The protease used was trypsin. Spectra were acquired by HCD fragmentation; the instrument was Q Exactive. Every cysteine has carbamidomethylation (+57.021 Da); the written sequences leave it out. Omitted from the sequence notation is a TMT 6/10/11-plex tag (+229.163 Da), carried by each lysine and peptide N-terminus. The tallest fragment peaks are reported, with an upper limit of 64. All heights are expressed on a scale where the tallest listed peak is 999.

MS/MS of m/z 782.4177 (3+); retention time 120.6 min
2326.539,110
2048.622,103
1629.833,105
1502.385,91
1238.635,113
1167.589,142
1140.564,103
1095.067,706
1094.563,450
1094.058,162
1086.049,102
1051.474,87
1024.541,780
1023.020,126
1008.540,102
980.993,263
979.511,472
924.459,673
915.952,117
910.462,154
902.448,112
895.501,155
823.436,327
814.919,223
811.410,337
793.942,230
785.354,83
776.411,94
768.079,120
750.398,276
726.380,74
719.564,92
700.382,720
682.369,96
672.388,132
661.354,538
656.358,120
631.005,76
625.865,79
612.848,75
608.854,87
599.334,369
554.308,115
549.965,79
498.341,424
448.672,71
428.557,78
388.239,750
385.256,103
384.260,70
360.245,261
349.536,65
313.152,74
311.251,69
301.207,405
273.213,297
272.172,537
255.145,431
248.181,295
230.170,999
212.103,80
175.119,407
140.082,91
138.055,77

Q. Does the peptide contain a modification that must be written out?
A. No modification to report.

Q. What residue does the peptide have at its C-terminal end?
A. R, that is, arginine.

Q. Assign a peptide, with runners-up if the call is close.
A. ASPNTPPGRVDENGPELLPR
Certainty: almost certain
Close rivals: none

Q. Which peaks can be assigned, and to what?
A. 175.12 is y1, 212.10 is int. PN, 230.17 is tag ion, 255.15 is y2-NH3, 272.17 is y2, 273.21 is a1, 301.21 is b1, 313.15 is int. PNT, 360.25 is a2, 385.26 is y3, 388.24 is b2, 498.34 is y4, 554.31 is b9++, 599.33 is b4, 661.35 is b11++, 672.39 is a5, 682.37 is b5-H2O, 700.38 is b5, 726.38 is y13++, 776.41 is precursor-H2O+++, 811.41 is b14++, 814.92 is y15-NH3++, 823.44 is y15++, 895.50 is y8, 915.95 is b16-NH3++, 924.46 is b16++, 979.51 is y18++, 980.99 is b17++, 1023.02 is y19++, 1024.54 is y9, 1238.64 is y11